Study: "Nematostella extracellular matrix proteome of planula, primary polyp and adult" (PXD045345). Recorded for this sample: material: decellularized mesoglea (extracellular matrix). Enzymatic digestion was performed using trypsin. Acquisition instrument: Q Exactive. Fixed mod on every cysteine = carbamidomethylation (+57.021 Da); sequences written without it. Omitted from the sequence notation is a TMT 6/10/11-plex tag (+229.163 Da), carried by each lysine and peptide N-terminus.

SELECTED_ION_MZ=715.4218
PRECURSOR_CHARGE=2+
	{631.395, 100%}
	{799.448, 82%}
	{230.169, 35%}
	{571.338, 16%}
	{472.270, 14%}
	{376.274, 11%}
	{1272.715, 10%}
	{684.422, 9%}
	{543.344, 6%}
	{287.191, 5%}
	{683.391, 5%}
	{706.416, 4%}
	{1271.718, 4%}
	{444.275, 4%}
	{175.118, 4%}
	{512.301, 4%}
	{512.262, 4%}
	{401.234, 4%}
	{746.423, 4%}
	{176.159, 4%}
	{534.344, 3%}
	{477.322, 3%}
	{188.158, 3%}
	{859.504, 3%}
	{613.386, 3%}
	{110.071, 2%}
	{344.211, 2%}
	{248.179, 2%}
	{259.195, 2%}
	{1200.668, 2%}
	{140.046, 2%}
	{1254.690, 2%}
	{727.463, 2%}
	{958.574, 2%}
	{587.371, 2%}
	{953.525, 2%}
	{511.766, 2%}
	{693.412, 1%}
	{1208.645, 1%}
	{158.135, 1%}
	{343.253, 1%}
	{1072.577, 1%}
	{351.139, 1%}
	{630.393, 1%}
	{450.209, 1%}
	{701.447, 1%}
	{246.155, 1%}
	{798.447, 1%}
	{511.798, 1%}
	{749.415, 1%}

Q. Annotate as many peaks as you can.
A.
- cleaved tag, 230.17
- a1+, 259.20
- b1+, 287.19
- b2+, 344.21
- y1+, 376.27
- b3+, 401.23
- a4+, 444.28
- b4+, 472.27
- y2+, 477.32
- y3+, 534.34
- a5+, 543.34
- b5+, 571.34
- y4-H2O+, 613.39
- y4+, 631.40
- b6+, 684.42
- p-H2O++, 706.42
- y5+, 746.42
- b7+, 799.45
- y6+, 859.50
- b9+, 953.53
- y7+, 958.57

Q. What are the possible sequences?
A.
1) GGGAVLDPGTK (0.99)

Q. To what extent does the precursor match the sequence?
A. The deviation from the calculated m/z of 715.4244 is -3.6 ppm.

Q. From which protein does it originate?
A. Acetyl-CoA carboxylase (NEMVEDRAFT_v1g20079, A7RXZ3), residues 705 to 715.